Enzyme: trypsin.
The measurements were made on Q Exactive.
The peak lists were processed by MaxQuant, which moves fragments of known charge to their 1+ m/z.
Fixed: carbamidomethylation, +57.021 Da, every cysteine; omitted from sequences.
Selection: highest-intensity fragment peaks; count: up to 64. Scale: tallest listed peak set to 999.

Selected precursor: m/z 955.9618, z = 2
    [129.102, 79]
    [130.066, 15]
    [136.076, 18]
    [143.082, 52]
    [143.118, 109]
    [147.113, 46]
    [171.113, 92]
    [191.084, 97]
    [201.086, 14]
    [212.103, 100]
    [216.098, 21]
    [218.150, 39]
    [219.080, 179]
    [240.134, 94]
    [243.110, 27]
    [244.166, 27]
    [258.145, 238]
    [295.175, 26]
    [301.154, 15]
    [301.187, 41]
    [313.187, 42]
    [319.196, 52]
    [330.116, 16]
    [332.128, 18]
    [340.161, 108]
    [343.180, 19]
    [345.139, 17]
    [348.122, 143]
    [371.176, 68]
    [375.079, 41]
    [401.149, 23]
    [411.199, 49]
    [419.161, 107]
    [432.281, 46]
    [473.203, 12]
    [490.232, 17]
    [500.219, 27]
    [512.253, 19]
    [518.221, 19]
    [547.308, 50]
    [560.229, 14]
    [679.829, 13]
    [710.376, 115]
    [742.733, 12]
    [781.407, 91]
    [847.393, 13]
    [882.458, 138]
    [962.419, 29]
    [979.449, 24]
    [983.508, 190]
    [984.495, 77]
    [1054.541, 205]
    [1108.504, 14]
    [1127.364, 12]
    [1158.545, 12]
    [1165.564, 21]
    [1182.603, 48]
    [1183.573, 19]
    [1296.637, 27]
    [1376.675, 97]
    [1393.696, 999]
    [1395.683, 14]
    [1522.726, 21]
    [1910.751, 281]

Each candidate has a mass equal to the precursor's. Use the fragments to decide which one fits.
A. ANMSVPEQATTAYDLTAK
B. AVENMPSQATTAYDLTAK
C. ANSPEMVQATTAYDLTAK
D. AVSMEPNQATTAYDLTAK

D

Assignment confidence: 99%
Fragment ions: [(147.113, "y_1"), (218.150, "y_2"), (319.196, "y_3"), (432.281, "y_4"), (547.308, "y_5"), (710.376, "y_6"), (781.407, "y_7"), (882.458, "y_8"), (983.508, "y_9"), (1054.541, "y_10"), (1182.603, "y_11"), (1296.637, "y_12"), (1393.696, "y_13"), (1522.726, "y_14"), (171.113, "b_2"), (258.145, "b_3"), (518.221, "b_5"), (129.102, "y_1-H2O"), (301.187, "y_3-H2O"), (1165.564, "y_11-NH3"), (1376.675, "y_13-NH3"), (240.134, "b_3-H2O"), (371.176, "b_4-H2O"), (500.219, "b_5-H2O"), (143.118, "a_2"), (490.232, "a_5"), (191.084, "int. SM-CO"), (212.103, "int. PN"), (219.080, "int. SM"), (243.110, "int. NQ"), (340.161, "int. PNQ"), (348.122, "int. SME"), (411.199, "int. PNQA"), (136.076, "immonium Y")]